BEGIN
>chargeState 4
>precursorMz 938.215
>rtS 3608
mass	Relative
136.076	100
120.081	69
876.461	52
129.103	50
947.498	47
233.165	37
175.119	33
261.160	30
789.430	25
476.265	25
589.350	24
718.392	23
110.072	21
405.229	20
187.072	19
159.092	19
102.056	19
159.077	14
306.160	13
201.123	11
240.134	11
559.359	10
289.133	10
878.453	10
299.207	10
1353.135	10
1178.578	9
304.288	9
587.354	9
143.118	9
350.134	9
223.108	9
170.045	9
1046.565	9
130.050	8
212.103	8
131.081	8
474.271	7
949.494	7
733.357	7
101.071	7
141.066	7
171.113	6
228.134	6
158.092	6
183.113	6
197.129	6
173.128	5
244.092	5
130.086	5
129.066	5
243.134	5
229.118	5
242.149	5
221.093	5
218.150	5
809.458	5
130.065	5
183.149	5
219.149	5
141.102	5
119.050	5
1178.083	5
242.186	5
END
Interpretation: LFVGGLKPETTEDDLREYFGSYGEVASAEIAVMR
Match probability: 0.90
Close rivals: none close
Calculated monoisotopic mass: 3748.8294 Da; Intensity explained: 74%; Observed mass: 3748.831 Da
Ions assigned: 175.12 is y1; 306.16 is y2; 405.23 is y3; 476.27 is y4; 589.35 is y5; 718.39 is y6; 789.43 is y7; 876.46 is y8; 947.50 is y9; 1046.57 is y10; 261.16 is b2; 474.27 is b5; 587.35 is b6; 1178.08 is b21++; 158.09 is y1-NH3; 289.13 is y2-NH3; 733.36 is y14-NH3++; 233.17 is a2; 559.36 is a6; 131.08 is int AS-CO; 141.07 is int AS-H2O; 143.12 is int GL-CO; 159.08 is int AS; 171.11 is int GL; 187.07 is int GE; 201.12 is int DL-CO; 221.09 is int YG; 228.13 is int GGL; 229.12 is int DL; 242.19 is int LK; 243.13 is int EI; 299.21 is int GLK; 350.13 is int YGE; 102.06 is immonium E; 120.08 is immonium F; 136.08 is immonium Y; 1178.58 is b21++ isotope

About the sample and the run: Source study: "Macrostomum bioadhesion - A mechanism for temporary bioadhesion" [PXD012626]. This sample is of Macrostomum lignano origin. Proteins were subjected to digestion with trypsin. The spectra come from Q Exactive, and fragmentation was by HCD.